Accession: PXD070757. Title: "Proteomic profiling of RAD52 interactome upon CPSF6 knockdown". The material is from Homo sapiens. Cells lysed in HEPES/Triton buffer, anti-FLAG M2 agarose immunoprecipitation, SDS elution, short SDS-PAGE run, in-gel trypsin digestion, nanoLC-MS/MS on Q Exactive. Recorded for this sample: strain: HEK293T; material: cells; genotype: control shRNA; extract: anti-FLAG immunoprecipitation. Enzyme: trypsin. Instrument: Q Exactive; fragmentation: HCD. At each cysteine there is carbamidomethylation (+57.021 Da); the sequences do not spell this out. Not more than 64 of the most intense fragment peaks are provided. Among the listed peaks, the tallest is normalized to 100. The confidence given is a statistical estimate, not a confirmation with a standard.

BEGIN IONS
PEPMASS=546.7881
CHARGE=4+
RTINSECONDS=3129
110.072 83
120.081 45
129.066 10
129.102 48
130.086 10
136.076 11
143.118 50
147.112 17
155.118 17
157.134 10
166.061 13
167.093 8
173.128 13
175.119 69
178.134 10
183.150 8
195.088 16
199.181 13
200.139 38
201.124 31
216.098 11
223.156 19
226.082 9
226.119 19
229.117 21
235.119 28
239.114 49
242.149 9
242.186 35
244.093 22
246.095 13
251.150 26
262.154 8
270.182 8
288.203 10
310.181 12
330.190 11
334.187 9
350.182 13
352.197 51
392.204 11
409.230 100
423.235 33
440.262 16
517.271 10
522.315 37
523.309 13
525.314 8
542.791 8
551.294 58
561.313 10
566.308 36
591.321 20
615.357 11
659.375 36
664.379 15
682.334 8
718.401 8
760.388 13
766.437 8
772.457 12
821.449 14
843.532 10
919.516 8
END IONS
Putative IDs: {"THLAQLQNTEEFLHLPHR": "99%"}
Molecular formula: C97H150N30O28
Mass error: -0.1 ppm
Intensity explained: 50%
Bonds covered: 10 of 17
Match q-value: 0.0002
Taxon: Homo sapiens
Residues the ladder does not order: T1-H2, Q7-F12, P16-H17
Annotated peaks:
409.230,y3
110.072,imm H
175.119,y1
551.294,b5
352.197,b3
239.114,b2
120.081,imm F
522.315,y4
659.375,y5
423.235,b4
235.119,PH internal
251.150,HL internal
223.156,HL-CO internal
664.379,b6
772.457,y6
216.098,NT internal
330.190,y5^2
392.204,y3-NH3
242.149,QL internal
334.187,b3-H2O